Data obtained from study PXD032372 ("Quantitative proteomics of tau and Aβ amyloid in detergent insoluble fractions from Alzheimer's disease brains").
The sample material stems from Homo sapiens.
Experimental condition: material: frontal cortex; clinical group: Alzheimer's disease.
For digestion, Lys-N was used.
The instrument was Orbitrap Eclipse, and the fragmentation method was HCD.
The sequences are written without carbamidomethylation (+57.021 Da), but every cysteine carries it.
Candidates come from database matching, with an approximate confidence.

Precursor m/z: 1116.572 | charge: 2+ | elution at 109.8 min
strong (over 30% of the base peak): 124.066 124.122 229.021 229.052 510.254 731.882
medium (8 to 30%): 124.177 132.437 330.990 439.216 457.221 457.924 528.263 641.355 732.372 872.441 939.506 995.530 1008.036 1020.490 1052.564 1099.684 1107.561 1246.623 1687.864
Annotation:
m/z 1020.490: y9
m/z 731.882: y13²⁺
m/z 995.530: y18²⁺
m/z 457.221: b4
m/z 528.263: b5
m/z 641.355: b6
m/z 872.441: y8-NH3
m/z 1687.864: y15-NH3
m/z 439.216: b4-H2O
m/z 510.254: b5-H2O
m/z 1107.561: parent-H2O²⁺
Peptide: (+42.01)-AELTALESLIEMGFPRGRAE
Estimated confidence: highly likely
Not ruled out: n/a
Modifications: acetylation on the N-terminus; Calculated mass: 2231.1256 Da; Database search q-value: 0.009; Source protein: UBX domain-containing protein 1 (UBXN1, Q04323); Protein positions: 2-21; Observed mass: 2231.129 Da